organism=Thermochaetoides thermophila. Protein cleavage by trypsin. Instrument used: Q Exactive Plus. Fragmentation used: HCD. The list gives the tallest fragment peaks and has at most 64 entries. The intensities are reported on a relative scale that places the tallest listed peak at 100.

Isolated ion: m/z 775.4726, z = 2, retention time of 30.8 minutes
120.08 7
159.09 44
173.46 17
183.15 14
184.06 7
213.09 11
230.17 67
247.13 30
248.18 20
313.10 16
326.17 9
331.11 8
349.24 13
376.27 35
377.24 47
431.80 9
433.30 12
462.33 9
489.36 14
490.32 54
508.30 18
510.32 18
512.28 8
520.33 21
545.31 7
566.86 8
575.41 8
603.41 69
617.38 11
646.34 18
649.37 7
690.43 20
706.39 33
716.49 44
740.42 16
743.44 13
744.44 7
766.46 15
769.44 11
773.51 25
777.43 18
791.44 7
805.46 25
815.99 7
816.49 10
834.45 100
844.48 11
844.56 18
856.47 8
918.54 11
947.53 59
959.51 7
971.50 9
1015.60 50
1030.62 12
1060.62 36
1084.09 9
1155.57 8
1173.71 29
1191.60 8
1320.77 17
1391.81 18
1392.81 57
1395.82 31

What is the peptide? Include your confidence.
(+229.16)-FLLLGAGESGK(+229.16)
P(correct): 99%

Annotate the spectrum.
120.08 is F immonium, 230.17 is intact tag, 349.24 is a1, 376.27 is y1, 377.24 is b1, 433.30 is y2, 462.33 is a2, 490.32 is b2, 520.33 is y3, 575.41 is a3, 603.41 is b3, 649.37 is y4, 706.39 is y5, 716.49 is b4, 766.46 is prec-H2O^2, 773.51 is b5, 777.43 is y6, 834.45 is y7, 947.53 is y8, 1030.62 is b8, 1060.62 is y9, 1173.71 is y10

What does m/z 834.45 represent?
m/z 834.45: y7, the last 7 residues (GAGESGK), charge 1+.